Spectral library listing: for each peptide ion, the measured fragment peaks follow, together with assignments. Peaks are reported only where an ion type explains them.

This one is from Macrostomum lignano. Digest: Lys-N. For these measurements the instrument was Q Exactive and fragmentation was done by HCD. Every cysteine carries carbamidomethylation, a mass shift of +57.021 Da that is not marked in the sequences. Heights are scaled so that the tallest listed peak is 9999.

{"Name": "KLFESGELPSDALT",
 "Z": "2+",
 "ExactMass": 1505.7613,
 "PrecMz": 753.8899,
 "mz_array": [101.1078, 102.0556, 120.0660, 120.0813, 157.0973, 157.1338, 159.0766, 167.0817, 185.0924, 185.1288, 187.0716, 211.1443, 215.1396, 217.0826, 233.1501, 233.1645, 242.1870, 243.1346, 249.1245, 261.1603, 274.1039, 277.1191, 282.1089, 286.1765, 300.1194, 300.1558, 364.1505, 371.1567, 387.1878, 389.2555, 390.2027, 401.2059, 413.2033, 484.2411, 488.2372, 500.2902, 501.2679, 518.2990, 585.2896, 593.2941, 602.2986, 603.2990, 605.3324, 637.8182, 662.3567, 744.8831, 763.3998, 773.3848, 791.3951, 876.4840, 886.4678, 904.4794, 1001.5339, 1088.5625, 1185.5812, 1203.5900, 1246.6328, 1256.6144, 1257.6116, 1274.6279],
 "intensity_array": [215, 734, 1038, 1653, 455, 810, 324, 352, 769, 502, 635, 193, 1808, 263, 2040, 269, 342, 316, 232, 265, 1063, 475, 3957, 702, 9208, 561, 220, 5029, 835, 405, 279, 236, 597, 2213, 223, 303, 416, 622, 760, 202, 366, 1210, 441, 337, 281, 436, 293, 385, 2744, 1466, 1263, 9999, 215, 353, 233, 1645, 527, 523, 548, 3586],
 "annotation": ["a1", "y1-H2O", "y1", "imm. F", "int. PS-CO", "int. AL-CO", "int. GE-CO", "int. PS-H2O", "int. PS", "int. AL", "int. GE", "int. LP", "y2-H2O", "int. ES", "y2", "int. LF-CO", "b2", "int. EL", "int. FE-CO", "int. LF", "int. ESG", "int. FE", "int. PSD-H2O", "y3-H2O", "int. PSD", "int. GEL", "int. FES", "int. PSDA", "int. SGEL", "b3", "int. LFE", "y4-H2O", "int. LPSD", "int. PSDAL", "y5-H2O", "b4-H2O", "b9++", "b4", "y6-H2O", "b11-H2O++", "b11++", "y6", "b5", "b12++", "b6", "parent-H2O++", "a7", "b7-H2O", "b7", "a8", "b8-H2O", "b8", "b9", "b10", "b11-H2O", "b11", "a12", "b12-H2O", "b12-NH3", "b12"]}
Estimated probability: 99%

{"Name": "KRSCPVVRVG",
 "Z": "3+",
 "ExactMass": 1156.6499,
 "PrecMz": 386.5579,
 "mz_array": [112.0876, 133.0434, 175.1083, 186.6219, 258.1238, 266.6369, 268.1776, 306.6499, 313.7035, 314.1829, 315.1629, 331.2096, 355.2112, 355.2457, 364.6966, 372.2367, 413.2524, 430.2780, 452.2990, 504.2722, 515.2405, 515.2856, 529.3469, 532.2672, 626.3997],
 "intensity_array": [774, 465, 246, 319, 1108, 242, 903, 346, 879, 608, 1061, 1227, 338, 324, 224, 327, 248, 9999, 274, 677, 3110, 799, 3203, 677, 2842],
 "annotation": ["imm. R-NH3", "imm. C(cam)", "y2", "b3++", "b4-NH3++", "b4++", "b2-NH3", "b5-NH3++", "y6++", "y3-NH3", "b5++", "y3", "b3-NH3", "int. VVR", "b6++", "b3", "y4-NH3", "y4", "int. PVVR", "a4", "b4-NH3", "y9++", "y5", "b4", "y6"]}
Estimated probability: 99%

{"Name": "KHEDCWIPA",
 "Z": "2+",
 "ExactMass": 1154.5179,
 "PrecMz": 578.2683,
 "mz_array": [110.0719, 133.0433, 159.0919, 187.1080, 266.1616, 267.1091, 276.0652, 347.1178, 377.1937, 382.1360, 387.0975, 395.2043, 405.1080, 428.6745, 462.1451, 510.2315, 542.1670, 591.1871, 670.2628, 828.3473, 838.3313, 856.3422, 941.4316, 951.4153, 969.4265],
 "intensity_array": [385, 619, 814, 9999, 495, 191, 146, 153, 197, 207, 134, 191, 203, 314, 138, 246, 165, 104, 268, 267, 190, 1029, 505, 157, 922],
 "annotation": ["imm. H", "imm. C(cam)", "imm. W", "y2", "b2", "int. HE", "int. DC", "int. CW", "b3-H2O", "int. HED", "int. EDC-H2O", "b3", "int. EDC", "b6++", "int. DCW", "b4", "int. HEDC", "int. EDCW", "b5", "a6", "b6-H2O", "b6", "a7", "b7-H2O", "b7"]}
Estimated probability: 99%

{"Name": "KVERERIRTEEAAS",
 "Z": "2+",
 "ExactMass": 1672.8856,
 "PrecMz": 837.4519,
 "mz_array": [513.3152, 534.3259, 575.8459, 614.3643, 640.8568, 642.3595, 649.3707, 650.3438, 650.8358, 659.3475, 705.3790, 713.8929, 740.9004, 749.4109, 776.4197, 784.9299, 828.4459, 828.9413, 876.4448, 1032.5432, 1143.5765, 1161.5864],
 "intensity_array": [650, 484, 145, 110, 146, 330, 398, 101, 240, 787, 254, 633, 138, 173, 335, 932, 4751, 9999, 135, 215, 140, 111],
 "annotation": ["b4", "b8++", "b9-H2O++", "a5", "b10-NH3++", "b5", "b10++", "y11-H2O++", "y11-NH3++", "y11++", "b11-NH3++", "b11++", "b12-NH3++", "b12++", "b13-NH3++", "b13++", "parent-H2O++", "parent-NH3++", "y8", "y9", "y10-H2O", "y10"]}
Estimated probability: 99%

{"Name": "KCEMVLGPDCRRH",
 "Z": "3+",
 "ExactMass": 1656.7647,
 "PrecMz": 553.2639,
 "mz_array": [101.1080, 102.0556, 104.0535, 110.0719, 112.0875, 133.0434, 156.0770, 271.1237, 272.1070, 289.1333, 306.1453, 314.6588, 360.1599, 412.1863, 421.1215, 449.2094, 473.2448, 505.7518, 520.1906, 547.5853, 555.2865, 620.8069, 628.3115, 648.2841, 676.3211, 685.3279, 756.8301, 761.3636, 765.3434, 823.3636, 880.3858, 993.4698],
 "intensity_array": [1430, 1177, 865, 6540, 709, 1579, 2112, 550, 1185, 1009, 644, 5688, 595, 483, 2806, 1065, 623, 1479, 1042, 1130, 1415, 2825, 944, 564, 686, 5316, 835, 720, 9999, 652, 1586, 818],
 "annotation": ["a1", "imm. E", "imm. M", "imm. H", "imm. R-NH3", "imm. C(cam)", "y1", "b2-H2O", "b2-NH3", "b2", "y4-NH3++", "y4++", "int. EMV", "y6-NH3++", "int. CEM", "y7++", "int. EMVL", "y8++", "int. CEMV", "parent-NH3+++", "y9++", "y10++", "y4", "b5", "y11-H2O++", "y11++", "y12-NH3++", "b6", "y12++", "y6-NH3", "y7-NH3", "y8-NH3"]}
Estimated probability: 99%